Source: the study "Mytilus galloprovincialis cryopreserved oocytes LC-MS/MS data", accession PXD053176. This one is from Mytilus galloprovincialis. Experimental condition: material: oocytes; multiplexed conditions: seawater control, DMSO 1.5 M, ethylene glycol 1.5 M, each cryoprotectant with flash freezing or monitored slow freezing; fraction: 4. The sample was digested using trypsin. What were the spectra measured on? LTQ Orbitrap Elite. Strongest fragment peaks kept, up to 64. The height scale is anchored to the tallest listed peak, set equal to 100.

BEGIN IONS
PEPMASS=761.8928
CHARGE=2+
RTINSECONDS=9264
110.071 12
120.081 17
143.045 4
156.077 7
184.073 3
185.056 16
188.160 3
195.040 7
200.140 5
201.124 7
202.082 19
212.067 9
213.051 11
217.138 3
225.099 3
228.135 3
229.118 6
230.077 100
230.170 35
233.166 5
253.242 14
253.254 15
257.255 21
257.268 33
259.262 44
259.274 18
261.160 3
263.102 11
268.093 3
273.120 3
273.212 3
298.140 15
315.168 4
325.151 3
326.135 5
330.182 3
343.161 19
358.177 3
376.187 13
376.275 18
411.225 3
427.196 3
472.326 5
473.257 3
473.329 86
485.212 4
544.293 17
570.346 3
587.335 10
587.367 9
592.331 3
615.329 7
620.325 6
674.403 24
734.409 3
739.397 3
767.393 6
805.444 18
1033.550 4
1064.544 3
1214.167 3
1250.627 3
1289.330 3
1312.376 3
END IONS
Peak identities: y1 +K[TMT6plex] (376.275), y2 +P (473.329), y3 +N (587.367), y4 +S (674.403), y5 +M (805.444), y7 +DL (1033.550), b2 +DN (230.077), b3 +L (343.161), y3-NH3 (570.346), b2-H2O (212.067), b2-NH3 (213.051), b3-H2O (325.151), b3-NH3 (326.135), a2 (202.082), a3 (315.168), internal-NL-CO (200.140), internal-DL-CO (201.124), internal-NL (228.135), internal-DL (229.118), internal-LF-CO (233.166), internal-LF (261.160), internal-FD (263.102), internal-LFD (376.187), Imm-F (120.081), cleaved tag (230.170)
Call: DNLFDLMSNPK[TMT6plex], probability 99%
Formula: C64[13C]4H108N15[15N]O21S | Bond coverage: 8 of 10 | Taxon: Mytilus galloprovincialis | Precursor neutral mass: 1521.771 Da | Order taken from the database: D1-N2, D5-L6